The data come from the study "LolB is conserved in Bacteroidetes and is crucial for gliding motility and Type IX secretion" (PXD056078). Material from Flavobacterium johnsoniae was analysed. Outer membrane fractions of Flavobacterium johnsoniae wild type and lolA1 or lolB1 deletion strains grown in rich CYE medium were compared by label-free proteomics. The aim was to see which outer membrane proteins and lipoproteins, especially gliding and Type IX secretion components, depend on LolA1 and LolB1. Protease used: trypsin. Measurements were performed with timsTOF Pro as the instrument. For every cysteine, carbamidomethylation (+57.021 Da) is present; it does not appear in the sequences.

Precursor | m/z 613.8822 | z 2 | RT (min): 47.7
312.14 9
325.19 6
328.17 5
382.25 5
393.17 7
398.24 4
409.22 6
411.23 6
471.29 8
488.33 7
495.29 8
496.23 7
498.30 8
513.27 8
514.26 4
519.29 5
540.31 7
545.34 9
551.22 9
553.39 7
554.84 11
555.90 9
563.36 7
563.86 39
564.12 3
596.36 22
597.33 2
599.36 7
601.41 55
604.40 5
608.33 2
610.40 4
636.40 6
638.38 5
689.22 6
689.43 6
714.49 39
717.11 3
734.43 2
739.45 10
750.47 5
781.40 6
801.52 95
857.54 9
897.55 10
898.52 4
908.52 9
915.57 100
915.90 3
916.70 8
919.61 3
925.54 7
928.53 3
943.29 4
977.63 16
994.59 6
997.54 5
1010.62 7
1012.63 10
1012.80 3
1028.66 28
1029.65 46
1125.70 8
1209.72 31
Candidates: {"TPLNSILLLSR": "99%"}
Elemental formula: C55H99N15O16
Calculated mass: 1225.7394 Da
Precursor error: +8.5 ppm
Backbone bonds with an ion: 7 of 10
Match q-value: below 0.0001
Neutral mass: 1225.750 Da
Identified fragments: 488.33 (y4+), 601.41 (y5+), 714.49 (y6+), 801.52 (y7+), 915.57 (y8+), 1028.66 (y9+), 1125.70 (y10+), 563.36 (y10++), 513.27 (b5+), 739.45 (b7+), 471.29 (y4-NH3+), 897.55 (y8-H2O+), 898.52 (y8-NH3+), 1010.62 (y9-H2O+), 554.84 (y10-NH3++), 496.23 (b5-NH3+)